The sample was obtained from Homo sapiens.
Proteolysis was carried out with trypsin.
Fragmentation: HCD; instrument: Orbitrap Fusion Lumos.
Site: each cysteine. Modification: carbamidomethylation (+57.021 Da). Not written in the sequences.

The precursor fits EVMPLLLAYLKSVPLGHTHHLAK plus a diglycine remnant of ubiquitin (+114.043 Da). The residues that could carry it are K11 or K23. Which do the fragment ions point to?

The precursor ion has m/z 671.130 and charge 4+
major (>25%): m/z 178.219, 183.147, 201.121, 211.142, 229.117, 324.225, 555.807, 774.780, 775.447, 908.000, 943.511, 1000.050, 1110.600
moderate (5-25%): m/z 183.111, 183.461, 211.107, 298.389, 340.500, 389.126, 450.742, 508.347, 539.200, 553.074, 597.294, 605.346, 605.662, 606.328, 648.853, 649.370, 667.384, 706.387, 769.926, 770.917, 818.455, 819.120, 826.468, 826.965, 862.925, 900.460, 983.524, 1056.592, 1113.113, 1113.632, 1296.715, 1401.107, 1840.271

Answer: K11 (EVMPLLLAYLK[+114.0429]SVPLGHTHHLAK). y10++ at 555.807, y12++ at 648.853 and y8 at 900.460 can be matched with the modification on K11, but not with it on K23.

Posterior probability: 99%
Explained peaks:
y5	605.35
y6	706.39
y8	900.46
y8++	450.74
y10	1110.60
y10++	555.81
y12	1296.72
y12++	648.85
y13++	769.93
y14++	826.47
y15++	908.00
y15+++	605.66
y16++	943.51
y17++	1000.05
y18++	1056.59
y20+++	774.78
y21+++	818.46
b2	229.12
b2-H2O	211.11
a2	201.12
int PL-CO	183.15
int PL	211.14
int PLL	324.23
int PLLLA	508.35
y14++ iso1	826.97